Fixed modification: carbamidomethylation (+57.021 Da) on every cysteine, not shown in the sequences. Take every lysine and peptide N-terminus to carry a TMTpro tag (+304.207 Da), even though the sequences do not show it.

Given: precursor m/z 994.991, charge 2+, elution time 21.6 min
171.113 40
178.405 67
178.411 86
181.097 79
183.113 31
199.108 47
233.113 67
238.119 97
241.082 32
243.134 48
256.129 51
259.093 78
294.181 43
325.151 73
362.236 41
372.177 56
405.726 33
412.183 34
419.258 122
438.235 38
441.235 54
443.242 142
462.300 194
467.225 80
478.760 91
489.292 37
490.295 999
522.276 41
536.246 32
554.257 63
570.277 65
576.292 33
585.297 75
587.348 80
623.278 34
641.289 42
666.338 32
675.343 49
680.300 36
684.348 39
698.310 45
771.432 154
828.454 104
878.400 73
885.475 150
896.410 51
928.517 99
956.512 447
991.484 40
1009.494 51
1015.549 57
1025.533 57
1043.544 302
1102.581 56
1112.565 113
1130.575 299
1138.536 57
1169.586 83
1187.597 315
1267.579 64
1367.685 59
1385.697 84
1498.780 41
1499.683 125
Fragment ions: 233.113 y2 | 1499.683 y16 | 362.236 b1 | 419.258 b2 | 490.295 b3 | 587.348 b4 | 771.432 b6 | 828.454 b7 | 885.475 b8 | 956.512 b9 | 1043.544 b10 | 1130.575 b11 | 1187.597 b12 | 1385.697 b14 | 1498.780 b15 | 1025.533 b10-H2O | 1112.565 b11-H2O | 1169.586 b12-H2O | 1367.685 b14-H2O | 462.300 a3 | 928.517 a9 | 1015.549 a10 | 1102.581 a11 | 171.113 PT-CO internal | 181.097 PT-H2O internal | 199.108 PT internal | 238.119 GPT-H2O internal | 241.082 EE-H2O internal | 243.134 IE internal | 256.129 GPT internal | 259.093 EE internal | 372.177 IEE internal | 441.235 PTIE internal | 467.225 PPSGGA internal | 570.277 PTIEE internal
Putative peptide: GGAPPSGGASSGPTIEEVD
P(correct): 0.99
Monoisotopic mass: 1987.9659 Da | Explained intensity: 76% | Bond coverage: 14 of 18 | Organism: Homo sapiens | Cleavage: one end was not made by the enzyme | Order taken from the database: P5-S6, P13-T14, V18-D19

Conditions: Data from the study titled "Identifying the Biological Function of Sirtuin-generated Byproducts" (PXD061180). The sample under study is from Homo sapiens. Conditions of this sample: strain: HCT116; material: cell lysate; extract: soluble fraction after 48-58 °C heat gradient; multiplexed treatments: water control, O-acetyl-ADP-ribose, ADP-ribose, nicotinamide, NAD, AMP (1 mM each). Protease for the digest: trypsin. Instrument: Orbitrap Fusion Lumos; fragmentation: HCD.